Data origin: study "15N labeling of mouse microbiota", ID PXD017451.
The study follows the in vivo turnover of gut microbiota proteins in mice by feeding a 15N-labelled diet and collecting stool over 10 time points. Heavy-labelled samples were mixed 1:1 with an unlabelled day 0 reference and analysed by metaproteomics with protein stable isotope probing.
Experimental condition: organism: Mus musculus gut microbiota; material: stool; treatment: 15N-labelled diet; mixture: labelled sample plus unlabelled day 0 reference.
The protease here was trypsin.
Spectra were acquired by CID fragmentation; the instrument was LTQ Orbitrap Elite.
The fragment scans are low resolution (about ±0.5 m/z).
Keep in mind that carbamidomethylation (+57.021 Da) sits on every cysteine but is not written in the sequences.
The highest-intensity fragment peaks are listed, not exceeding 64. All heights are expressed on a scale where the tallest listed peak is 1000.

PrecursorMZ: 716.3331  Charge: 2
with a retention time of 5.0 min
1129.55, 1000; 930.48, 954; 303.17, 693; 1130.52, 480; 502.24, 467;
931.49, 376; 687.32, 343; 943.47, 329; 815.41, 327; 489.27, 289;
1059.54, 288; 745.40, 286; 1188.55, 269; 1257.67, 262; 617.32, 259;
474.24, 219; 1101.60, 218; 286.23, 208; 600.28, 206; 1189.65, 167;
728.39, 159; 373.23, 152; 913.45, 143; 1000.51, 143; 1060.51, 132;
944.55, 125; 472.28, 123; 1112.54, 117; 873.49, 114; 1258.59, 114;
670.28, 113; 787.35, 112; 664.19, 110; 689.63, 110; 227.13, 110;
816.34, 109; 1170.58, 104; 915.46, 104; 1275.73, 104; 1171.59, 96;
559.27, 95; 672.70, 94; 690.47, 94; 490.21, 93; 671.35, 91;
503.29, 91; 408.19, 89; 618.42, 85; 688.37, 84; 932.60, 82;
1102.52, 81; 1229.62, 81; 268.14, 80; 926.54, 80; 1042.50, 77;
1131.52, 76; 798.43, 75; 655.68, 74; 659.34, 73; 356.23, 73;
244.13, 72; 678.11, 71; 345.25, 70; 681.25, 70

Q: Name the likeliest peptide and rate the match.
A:
1. SREEGQQQGEQR 99%

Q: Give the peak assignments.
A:
227.13  b2-NH3+
244.13  b2+
286.23  y2-NH3+
303.17  y2+
345.25  a3+
356.23  b3-NH3+
373.23  b3+
408.19  b7++
472.28  y4-NH3+ or b8++
474.24  a4+
489.27  y4+
490.21  y4+ iso1
502.24  b4+
503.29  b4+ iso1
559.27  b5+
600.28  y5-NH3+
617.32  y5+
618.42  y5+ iso1
659.34  a6+
670.28  b6-NH3+
687.32  b6+
688.37  b6+ iso1
728.39  y6-NH3+
745.40  y6+
798.43  b7-NH3+
815.41  b7+
816.34  b7+ iso1
873.49  y7+
913.45  y8-NH3+
915.46  a8+
926.54  b8-NH3+
930.48  y8+
931.49  y8+ iso1
943.47  b8+
944.55  b8+ iso1
1000.51  b9+
1042.50  y9-NH3+
1059.54  y9+
1060.51  y9+ iso1
1112.54  b10-NH3+
1129.55  b10+
1130.52  b10+ iso1
1170.58  y10-H2O+
1188.55  y10+
1189.65  y10+ iso1
1229.62  a11+
1257.67  b11+
1258.59  b11+ iso1

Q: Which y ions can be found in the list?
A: y2, y4, y5, y6, y7, y8, y9 and y10.

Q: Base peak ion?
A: m/z: 1129.55 | Ion: b10+ | Description: the first 10 residues (SREEGQQQGE), charge 1+